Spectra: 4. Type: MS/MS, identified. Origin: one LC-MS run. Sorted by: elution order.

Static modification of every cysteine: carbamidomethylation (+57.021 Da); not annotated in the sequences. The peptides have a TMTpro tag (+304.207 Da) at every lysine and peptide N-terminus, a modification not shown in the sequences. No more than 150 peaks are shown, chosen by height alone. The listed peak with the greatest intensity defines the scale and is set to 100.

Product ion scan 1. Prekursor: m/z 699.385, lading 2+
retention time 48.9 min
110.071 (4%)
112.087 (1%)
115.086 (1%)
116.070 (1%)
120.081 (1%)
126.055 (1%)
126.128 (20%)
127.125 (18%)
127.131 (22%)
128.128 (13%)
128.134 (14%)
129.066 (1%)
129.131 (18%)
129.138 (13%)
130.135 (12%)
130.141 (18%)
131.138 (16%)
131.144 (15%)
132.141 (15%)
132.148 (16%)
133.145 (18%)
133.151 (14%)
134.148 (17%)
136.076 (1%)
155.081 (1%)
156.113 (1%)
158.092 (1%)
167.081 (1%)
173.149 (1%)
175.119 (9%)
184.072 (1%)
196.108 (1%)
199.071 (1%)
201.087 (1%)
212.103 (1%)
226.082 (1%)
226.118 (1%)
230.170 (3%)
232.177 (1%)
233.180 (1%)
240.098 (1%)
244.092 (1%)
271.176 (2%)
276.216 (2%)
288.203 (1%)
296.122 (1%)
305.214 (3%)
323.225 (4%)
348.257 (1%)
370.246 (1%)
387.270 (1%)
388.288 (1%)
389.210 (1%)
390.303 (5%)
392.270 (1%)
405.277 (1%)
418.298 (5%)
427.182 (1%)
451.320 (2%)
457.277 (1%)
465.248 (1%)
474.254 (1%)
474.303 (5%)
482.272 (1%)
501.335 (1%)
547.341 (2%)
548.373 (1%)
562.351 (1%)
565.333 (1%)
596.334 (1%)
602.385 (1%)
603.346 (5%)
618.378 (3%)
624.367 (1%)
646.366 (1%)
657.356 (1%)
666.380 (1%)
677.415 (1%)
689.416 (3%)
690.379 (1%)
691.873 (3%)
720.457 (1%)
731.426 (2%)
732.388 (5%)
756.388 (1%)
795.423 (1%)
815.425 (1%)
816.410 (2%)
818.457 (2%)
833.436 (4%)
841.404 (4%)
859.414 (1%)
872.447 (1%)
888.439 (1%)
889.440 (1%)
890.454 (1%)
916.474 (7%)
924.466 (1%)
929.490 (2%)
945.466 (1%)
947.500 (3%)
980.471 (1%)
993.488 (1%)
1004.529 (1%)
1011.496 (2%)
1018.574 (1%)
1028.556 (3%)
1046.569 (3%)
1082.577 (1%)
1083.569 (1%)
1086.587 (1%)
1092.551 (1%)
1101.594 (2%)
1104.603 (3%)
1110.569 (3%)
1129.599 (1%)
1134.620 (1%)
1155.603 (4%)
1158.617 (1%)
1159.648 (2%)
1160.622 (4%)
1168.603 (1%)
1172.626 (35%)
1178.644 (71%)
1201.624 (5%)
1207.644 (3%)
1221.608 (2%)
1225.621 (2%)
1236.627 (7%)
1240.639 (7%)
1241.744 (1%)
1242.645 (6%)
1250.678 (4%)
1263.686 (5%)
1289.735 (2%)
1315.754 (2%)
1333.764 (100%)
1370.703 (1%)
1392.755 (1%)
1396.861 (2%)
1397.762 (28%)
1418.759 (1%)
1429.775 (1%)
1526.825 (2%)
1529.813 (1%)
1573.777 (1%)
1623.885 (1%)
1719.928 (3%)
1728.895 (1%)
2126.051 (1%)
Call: LM[+15.9949]TEESVIR
How sure: 90%
Ion assignments: 175.119 y(1), 288.203 y(2), 387.270 y(3), 474.303 y(4), 603.346 y(5), 732.388 y(6), 833.436 y(7), 980.471 y(8), 418.298 b(1), 565.333 b(2), 666.380 b(3), 795.423 b(4), 924.466 b(5), 1011.496 b(6), 1110.569 b(7), 158.092 y(1)-NH3, 271.176 y(2)-NH3, 370.246 y(3)-NH3, 457.277 y(4)-NH3, 815.425 y(7)-H2O, 816.410 y(7)-NH3, 916.474 y(8)-CH4SO, 501.335 b(2)-CH4SO, 602.385 b(3)-CH4SO, 731.426 b(4)-CH4SO, 947.500 b(6)-CH4SO, 993.488 b(6)-H2O, 1046.569 b(7)-CH4SO, 1092.551 b(7)-H2O, 1159.648 b(8)-CH4SO, 390.303 a(1), 1082.577 a(7), 690.379 precursor-H2O++, 1397.762 precursor, 112.087 Imm-R-NH3, 305.214 intact tag, 126.128 tag reporter, 127.125 tag reporter, 127.131 tag reporter, 128.128 tag reporter, 128.134 tag reporter, 129.131 tag reporter, 129.138 tag reporter, 130.135 tag reporter, 130.141 tag reporter, 131.138 tag reporter, 131.144 tag reporter, 132.141 tag reporter, 132.148 tag reporter, 133.145 tag reporter, 133.151 tag reporter, 134.148 tag reporter

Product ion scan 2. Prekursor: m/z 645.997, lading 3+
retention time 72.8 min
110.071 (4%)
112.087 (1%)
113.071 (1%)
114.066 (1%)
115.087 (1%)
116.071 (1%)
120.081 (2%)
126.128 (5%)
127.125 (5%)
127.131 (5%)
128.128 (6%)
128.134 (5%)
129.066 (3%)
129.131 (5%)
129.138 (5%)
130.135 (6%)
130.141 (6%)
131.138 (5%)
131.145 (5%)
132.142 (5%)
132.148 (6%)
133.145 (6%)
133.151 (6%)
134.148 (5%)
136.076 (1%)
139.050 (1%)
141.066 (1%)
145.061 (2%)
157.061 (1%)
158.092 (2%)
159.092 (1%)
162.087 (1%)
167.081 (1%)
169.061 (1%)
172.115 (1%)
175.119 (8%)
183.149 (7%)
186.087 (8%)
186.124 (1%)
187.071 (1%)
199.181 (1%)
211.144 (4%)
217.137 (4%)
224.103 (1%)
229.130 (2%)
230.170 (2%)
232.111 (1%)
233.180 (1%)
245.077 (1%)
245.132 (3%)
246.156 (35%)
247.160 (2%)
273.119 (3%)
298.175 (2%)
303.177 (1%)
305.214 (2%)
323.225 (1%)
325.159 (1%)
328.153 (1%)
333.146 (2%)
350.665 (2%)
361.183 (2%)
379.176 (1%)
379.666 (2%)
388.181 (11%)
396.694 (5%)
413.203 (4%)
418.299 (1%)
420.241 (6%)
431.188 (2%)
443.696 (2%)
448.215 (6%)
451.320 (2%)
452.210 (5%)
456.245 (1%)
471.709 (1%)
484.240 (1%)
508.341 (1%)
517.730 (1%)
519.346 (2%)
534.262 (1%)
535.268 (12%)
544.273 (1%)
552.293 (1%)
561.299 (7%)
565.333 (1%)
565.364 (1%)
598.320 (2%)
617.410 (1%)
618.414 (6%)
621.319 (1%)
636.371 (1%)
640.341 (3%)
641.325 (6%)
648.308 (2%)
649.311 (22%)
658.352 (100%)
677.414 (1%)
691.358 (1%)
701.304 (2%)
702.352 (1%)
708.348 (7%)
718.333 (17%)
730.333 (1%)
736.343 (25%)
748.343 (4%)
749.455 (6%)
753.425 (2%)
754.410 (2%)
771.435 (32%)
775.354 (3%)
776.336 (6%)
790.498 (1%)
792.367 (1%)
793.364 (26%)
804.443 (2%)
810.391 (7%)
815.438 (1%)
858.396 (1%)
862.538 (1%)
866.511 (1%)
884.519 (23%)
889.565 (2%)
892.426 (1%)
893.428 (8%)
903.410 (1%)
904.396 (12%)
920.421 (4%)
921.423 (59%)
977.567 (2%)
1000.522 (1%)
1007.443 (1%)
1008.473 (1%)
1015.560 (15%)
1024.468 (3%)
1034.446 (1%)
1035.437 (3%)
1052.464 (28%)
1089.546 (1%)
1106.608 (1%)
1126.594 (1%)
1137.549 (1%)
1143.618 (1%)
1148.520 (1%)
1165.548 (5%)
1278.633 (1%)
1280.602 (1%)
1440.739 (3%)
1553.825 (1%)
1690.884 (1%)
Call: DDNSGQMLLPLSDAR
How sure: 99%
Ion assignments: 175.119 y(1), 246.156 y(2), 361.183 y(3), 448.215 y(4), 561.299 y(5), 658.352 y(6), 771.435 y(7), 884.519 y(8), 1015.560 y(9), 1143.618 y(10), 420.241 b(1), 535.268 b(2), 649.311 b(3), 736.343 b(4), 793.364 b(5), 921.423 b(6), 1052.464 b(7), 1165.548 b(8), 1278.633 b(9), 158.092 y(1)-NH3, 229.130 y(2)-NH3, 431.188 y(4)-NH3, 544.273 y(5)-NH3, 640.341 y(6)-H2O, 641.325 y(6)-NH3, 753.425 y(7)-H2O, 754.410 y(7)-NH3, 866.511 y(8)-H2O, 1126.594 y(10)-NH3, 718.333 b(4)-H2O, 775.354 b(5)-H2O, 776.336 b(5)-NH3, 903.410 b(6)-H2O, 904.396 b(6)-NH3, 1034.446 b(7)-H2O, 1035.437 b(7)-NH3, 1148.520 b(8)-NH3, 621.319 a(3), 708.348 a(4), 893.428 a(6), 1024.468 a(7), 1137.549 a(8), 145.061 internal-SG, 183.149 internal-LP-CO, 186.087 internal-GQ, 187.071 internal-DA, 211.144 internal-LP, 217.137 internal-ML-CO, 245.132 internal-ML, 273.119 internal-SGQ, 298.175 internal-PLS, 413.203 internal-PLSD, 484.240 internal-PLSDA, 112.087 Imm-R-NH3, 305.214 intact tag, 126.128 tag reporter, 127.125 tag reporter, 127.131 tag reporter, 128.128 tag reporter, 128.134 tag reporter, 129.131 tag reporter, 129.138 tag reporter, 130.135 tag reporter, 130.141 tag reporter, 131.138 tag reporter, 131.145 tag reporter, 132.142 tag reporter, 132.148 tag reporter, 133.145 tag reporter, 133.151 tag reporter, 134.148 tag reporter, 247.160 y(2) M+1

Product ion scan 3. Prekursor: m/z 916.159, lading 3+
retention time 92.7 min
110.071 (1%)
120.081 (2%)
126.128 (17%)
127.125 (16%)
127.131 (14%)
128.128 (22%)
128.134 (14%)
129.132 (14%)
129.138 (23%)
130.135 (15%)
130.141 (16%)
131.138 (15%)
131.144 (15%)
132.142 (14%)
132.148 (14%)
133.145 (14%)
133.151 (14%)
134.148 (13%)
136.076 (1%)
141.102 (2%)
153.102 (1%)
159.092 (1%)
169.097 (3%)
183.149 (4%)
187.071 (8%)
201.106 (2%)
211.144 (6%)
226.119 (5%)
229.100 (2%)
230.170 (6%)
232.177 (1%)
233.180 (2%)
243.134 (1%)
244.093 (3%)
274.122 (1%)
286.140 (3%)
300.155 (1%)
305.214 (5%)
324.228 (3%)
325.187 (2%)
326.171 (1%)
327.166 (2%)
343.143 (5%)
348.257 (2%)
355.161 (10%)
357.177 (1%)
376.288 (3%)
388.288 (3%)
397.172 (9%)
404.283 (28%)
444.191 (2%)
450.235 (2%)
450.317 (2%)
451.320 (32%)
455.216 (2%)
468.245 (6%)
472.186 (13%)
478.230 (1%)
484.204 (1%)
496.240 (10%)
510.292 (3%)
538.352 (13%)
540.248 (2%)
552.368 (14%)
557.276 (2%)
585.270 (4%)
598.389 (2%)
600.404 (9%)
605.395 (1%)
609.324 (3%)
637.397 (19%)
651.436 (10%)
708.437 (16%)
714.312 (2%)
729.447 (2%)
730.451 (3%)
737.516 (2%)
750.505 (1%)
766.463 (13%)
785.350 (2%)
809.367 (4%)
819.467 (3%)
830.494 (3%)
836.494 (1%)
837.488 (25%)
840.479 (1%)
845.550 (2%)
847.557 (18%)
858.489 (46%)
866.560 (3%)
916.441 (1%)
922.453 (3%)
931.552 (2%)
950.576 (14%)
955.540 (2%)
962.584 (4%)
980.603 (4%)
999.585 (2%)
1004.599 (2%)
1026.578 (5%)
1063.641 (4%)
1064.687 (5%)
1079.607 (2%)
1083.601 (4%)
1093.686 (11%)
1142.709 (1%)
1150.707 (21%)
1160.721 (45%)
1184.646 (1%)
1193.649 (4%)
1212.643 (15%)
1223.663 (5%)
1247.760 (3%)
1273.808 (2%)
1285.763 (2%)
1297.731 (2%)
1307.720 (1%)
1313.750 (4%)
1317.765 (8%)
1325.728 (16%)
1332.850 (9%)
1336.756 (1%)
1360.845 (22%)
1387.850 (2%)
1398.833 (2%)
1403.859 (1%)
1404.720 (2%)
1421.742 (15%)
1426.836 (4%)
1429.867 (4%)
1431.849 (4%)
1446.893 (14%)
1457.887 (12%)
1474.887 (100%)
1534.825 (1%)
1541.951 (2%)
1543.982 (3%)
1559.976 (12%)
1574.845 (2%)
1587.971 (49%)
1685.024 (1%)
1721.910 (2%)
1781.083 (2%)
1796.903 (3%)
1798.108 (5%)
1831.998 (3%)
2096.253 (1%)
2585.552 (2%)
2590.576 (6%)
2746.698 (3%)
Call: VPVEEPAGELPMNEIEAWK
How sure: 99%
Ion assignments: 451.320 y(1), 637.397 y(2), 708.437 y(3), 1079.607 y(6), 1193.649 y(7), 1421.742 y(9), 1534.825 y(10), 404.283 b(1), 600.404 b(3), 729.447 b(4), 858.489 b(5), 955.540 b(6), 1026.578 b(7), 1083.601 b(8), 1212.643 b(9), 1325.728 b(10), 1796.903 b(14), 819.467 y(4)-H2O, 1404.720 y(9)-NH3, 840.479 b(5)-H2O, 1307.720 b(10)-H2O, 376.288 a(1), 830.494 a(5), 1184.646 a(9), 1297.731 a(10), 226.119 internal-PAG, 300.155 internal-GEL, 326.171 internal-PVE, 343.143 internal-PMN, 355.161 internal-EPAG, 357.177 internal-NEI, 455.216 internal-PVEE, 468.245 internal-PAGEL, 472.186 internal-PMNE, 585.270 internal-PMNEI, 714.312 internal-PMNEIE, 159.092 Imm-W, 305.214 intact tag, 126.128 tag reporter, 127.125 tag reporter, 127.131 tag reporter, 128.128 tag reporter, 128.134 tag reporter, 129.132 tag reporter, 129.138 tag reporter, 130.135 tag reporter, 130.141 tag reporter, 131.138 tag reporter, 131.144 tag reporter, 132.142 tag reporter, 132.148 tag reporter, 133.145 tag reporter, 133.151 tag reporter, 134.148 tag reporter
Probable second peptide in the scan: KEGGLGPLNIPLLADVTK [z=3] - 552.368 y(2), 651.436 y(3), 766.463 y(4), 866.560 b(2), 980.603 b(4), 1093.686 b(5), 1150.707 b(6), 1160.721 y(8), 1247.760 b(7), 1273.808 y(9), 1360.845 b(8), 1387.850 y(10), 1474.887 b(9), 1587.971 b(10), 1685.024 b(11), 1798.108 b(12)

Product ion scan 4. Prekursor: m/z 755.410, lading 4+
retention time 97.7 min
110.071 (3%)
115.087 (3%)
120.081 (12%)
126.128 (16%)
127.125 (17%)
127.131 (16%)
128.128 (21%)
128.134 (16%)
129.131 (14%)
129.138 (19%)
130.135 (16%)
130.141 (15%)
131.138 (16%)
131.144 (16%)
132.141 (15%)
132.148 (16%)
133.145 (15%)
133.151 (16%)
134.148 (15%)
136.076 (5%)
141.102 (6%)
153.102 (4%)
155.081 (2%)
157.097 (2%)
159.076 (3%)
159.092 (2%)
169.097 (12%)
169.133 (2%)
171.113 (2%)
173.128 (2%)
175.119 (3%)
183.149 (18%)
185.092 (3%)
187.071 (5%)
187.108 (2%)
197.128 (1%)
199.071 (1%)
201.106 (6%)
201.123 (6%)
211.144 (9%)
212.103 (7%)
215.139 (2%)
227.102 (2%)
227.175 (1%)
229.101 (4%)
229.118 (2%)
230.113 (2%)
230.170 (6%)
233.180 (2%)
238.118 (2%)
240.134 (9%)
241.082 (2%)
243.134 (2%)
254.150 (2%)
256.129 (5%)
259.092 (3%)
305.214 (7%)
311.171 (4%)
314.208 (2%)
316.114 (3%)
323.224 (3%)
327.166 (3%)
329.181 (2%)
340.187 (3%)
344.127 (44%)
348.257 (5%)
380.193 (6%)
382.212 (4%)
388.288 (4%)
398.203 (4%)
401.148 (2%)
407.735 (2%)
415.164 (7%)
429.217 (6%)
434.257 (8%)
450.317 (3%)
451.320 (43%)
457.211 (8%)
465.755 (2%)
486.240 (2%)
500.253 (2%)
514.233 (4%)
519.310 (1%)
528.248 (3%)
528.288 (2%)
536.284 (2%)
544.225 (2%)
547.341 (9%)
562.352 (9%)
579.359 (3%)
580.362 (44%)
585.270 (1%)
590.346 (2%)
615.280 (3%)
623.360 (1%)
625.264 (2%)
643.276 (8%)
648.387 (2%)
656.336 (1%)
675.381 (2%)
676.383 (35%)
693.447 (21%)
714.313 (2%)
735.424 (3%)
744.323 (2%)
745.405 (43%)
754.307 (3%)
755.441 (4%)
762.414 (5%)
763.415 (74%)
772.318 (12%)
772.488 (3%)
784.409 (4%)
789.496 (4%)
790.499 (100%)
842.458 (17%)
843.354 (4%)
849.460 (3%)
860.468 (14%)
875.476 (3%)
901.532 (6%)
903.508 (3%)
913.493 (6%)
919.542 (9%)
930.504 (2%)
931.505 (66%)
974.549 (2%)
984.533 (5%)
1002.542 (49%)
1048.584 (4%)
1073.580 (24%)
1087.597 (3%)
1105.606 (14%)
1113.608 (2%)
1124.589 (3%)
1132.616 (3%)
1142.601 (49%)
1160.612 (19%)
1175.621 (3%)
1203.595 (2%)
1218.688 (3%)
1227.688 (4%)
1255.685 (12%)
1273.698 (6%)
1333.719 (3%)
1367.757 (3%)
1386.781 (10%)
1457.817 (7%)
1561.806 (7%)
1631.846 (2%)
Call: ELESPAAASLLAPMDLGEEPLEK
How sure: 99%
Ion assignments: 451.320 y(1), 580.362 y(2), 693.447 y(3), 790.499 y(4), 919.542 y(5), 1048.584 y(6), 1105.606 y(7), 1218.688 y(8), 1333.719 y(9), 1561.806 y(11), 434.257 b(1), 547.341 b(2), 676.383 b(3), 763.415 b(4), 860.468 b(5), 931.505 b(6), 1002.542 b(7), 1073.580 b(8), 1160.612 b(9), 1273.698 b(10), 1386.781 b(11), 1457.817 b(12), 562.352 y(2)-H2O, 772.488 y(4)-H2O, 901.532 y(5)-H2O, 1087.597 y(7)-H2O, 745.405 b(4)-H2O, 842.458 b(5)-H2O, 913.493 b(6)-H2O, 984.533 b(7)-H2O, 1142.601 b(9)-H2O, 1255.685 b(10)-H2O, 648.387 a(3), 735.424 a(4), 903.508 a(6), 974.549 a(7), 1132.616 a(9), 141.102 internal-PA-CO, 157.097 internal-SP-CO, 159.076 internal-AS, 169.097 internal-PA, 171.113 internal-LG, 173.128 internal-SL-CO, 183.149 internal-PL-CO, 185.092 internal-SP, 187.071 internal-GE, 201.106 internal-PM-CO, 201.123 internal-SL, 211.144 internal-PL, 212.103 internal-AAS-H2O, 215.139 internal-LE-CO, 227.102 internal-EP, 227.175 internal-LL, 229.101 internal-PM, 229.118 internal-DL, 230.113 internal-AAS, 238.118 internal-SPA-H2O, 240.134 internal-PAA, 241.082 internal-EE-H2O, 243.134 internal-LE, 256.129 internal-SPA, 259.092 internal-EE, 311.171 internal-PAAA, 314.208 internal-SLL, 316.114 internal-GEE, 327.166 internal-SPAA, 340.187 internal-EPL, 344.127 internal-PMD, 398.203 internal-PAAAS, 415.164 internal-APMD, 457.211 internal-PMDL, 514.233 internal-PMDLG, 643.276 internal-PMDLGE, 305.214 intact tag, 126.128 tag reporter, 127.125 tag reporter, 127.131 tag reporter, 128.128 tag reporter, 128.134 tag reporter, 129.131 tag reporter, 129.138 tag reporter, 130.135 tag reporter, 130.141 tag reporter, 131.138 tag reporter, 131.144 tag reporter, 132.141 tag reporter, 132.148 tag reporter, 133.145 tag reporter, 133.151 tag reporter, 134.148 tag reporter

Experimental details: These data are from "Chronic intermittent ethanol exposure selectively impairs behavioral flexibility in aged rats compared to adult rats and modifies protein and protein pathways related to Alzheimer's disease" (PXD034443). Species: Rattus norvegicus. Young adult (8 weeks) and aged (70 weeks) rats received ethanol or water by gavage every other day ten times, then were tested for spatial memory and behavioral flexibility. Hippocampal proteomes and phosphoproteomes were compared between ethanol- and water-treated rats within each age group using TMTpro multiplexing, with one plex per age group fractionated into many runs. Conditions of this sample: material: hippocampus; time: young adult (8 weeks old at start); tmt mix: ethanol gavage and water gavage rats; fraction: 18. The digestion used trypsin. Analysis was carried out on Q Exactive HF.